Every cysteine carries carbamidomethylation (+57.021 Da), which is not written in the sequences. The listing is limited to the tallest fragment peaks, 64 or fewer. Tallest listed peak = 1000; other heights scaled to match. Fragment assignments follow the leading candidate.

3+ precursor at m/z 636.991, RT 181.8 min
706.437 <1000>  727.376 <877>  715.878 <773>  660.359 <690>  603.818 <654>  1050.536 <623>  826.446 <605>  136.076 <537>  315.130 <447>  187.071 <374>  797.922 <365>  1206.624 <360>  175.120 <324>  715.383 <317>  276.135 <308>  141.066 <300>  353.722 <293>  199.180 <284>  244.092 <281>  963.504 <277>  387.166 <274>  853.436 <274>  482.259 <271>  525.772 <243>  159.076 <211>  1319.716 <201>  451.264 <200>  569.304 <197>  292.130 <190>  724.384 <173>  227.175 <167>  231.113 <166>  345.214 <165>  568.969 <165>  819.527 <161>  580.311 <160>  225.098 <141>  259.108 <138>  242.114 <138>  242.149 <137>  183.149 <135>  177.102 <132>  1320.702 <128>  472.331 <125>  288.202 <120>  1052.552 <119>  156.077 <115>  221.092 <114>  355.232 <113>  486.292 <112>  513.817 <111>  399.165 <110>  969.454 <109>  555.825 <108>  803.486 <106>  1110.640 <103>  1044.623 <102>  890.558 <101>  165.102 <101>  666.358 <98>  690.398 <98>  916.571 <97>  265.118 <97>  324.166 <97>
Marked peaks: 175.120 y1 +R; 288.202 y2 +I; 451.264 y3 +Y; 580.311 y4 +E; 727.376 y5 +F; 826.446 y6 +V; 963.504 y7 +H; 482.259 y7^2; 1050.536 y8 +S; 525.772 y8^2; 1206.624 y10 +GV; 603.818 y10^2; 1319.716 y11 +L; 660.359 y11^2; 724.384 y12^2 +Q; 797.922 y13^2 +F; 187.071 b2 +AD; 315.130 b3 +Q; 715.383 y12-18^2; 715.878 y12-17^2; 853.436 y14-17^2; 159.076 a2; 225.098 internal SH; 242.149 internal QL; 244.092 internal DQ; 276.135 internal QF; 324.166 internal VSH; 136.076 Imm-Y
Candidates:
1) ADQFQLGVSHVFEYIR (prob. 0.99)
Mods: none
Elemental formula: C88H129N23O25
Calculated monoisotopic mass: 1907.9530 Da
Share of listed intensity explained: 62%
Organism: Homo sapiens
Observed mass: 1907.951 Da

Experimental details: This one is from Homo sapiens. Sample details: material: peripheral blood mononuclear cell nuclear extract; treatment: none (nuclear proteome); extract: nuclear extract, FASP digest; method: label-free, SAX fractionation; fraction: SAX pH 3. The experiment used HCD for fragmentation.